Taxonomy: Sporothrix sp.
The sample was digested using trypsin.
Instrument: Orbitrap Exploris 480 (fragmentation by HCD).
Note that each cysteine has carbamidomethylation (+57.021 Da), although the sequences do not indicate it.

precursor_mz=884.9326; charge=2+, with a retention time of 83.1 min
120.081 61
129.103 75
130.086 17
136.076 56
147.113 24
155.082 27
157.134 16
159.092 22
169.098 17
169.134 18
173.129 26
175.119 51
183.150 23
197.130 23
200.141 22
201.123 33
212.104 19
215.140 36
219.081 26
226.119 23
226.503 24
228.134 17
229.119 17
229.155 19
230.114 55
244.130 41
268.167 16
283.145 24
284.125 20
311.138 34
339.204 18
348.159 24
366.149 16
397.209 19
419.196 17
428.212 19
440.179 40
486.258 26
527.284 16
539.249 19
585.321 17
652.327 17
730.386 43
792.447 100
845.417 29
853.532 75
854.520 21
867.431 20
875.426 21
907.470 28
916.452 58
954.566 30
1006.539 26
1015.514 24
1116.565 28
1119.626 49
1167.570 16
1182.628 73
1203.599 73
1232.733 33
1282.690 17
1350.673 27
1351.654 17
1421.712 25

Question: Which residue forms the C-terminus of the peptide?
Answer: Arginine (R)

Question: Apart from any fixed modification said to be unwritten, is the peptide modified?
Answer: Reportable modification: yes; oxidation on M3.

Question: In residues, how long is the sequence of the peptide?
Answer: 17 residues long.

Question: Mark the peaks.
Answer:
y1+ +R: 175.119
y7+: 730.386
y8+ +D: 845.417
y9+ +A: 916.452
y10+ +V: 1015.514
y11+ +T: 1116.565
y12+ +S: 1203.599
y13+ +F: 1350.673
y14+ +A: 1421.712
b2+ +SL: 201.123
b3+ +M(+15.99): 348.159
b4+ +A: 419.196
a2+: 173.129
internal M(+15.99)AF: 366.149
internal GIEQ: 428.212
imm. F: 120.081

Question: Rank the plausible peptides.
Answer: SLM(+15.99)AFSTVADGIEQAGR
Conf.: secure

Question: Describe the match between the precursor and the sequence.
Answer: Error in ppm: +2.5 (calculated m/z 884.9304).

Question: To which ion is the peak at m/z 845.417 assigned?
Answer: You are looking at y8+ at m/z 845.417, which corresponds to the last 8 residues (DGIEQAGR), charge 1+.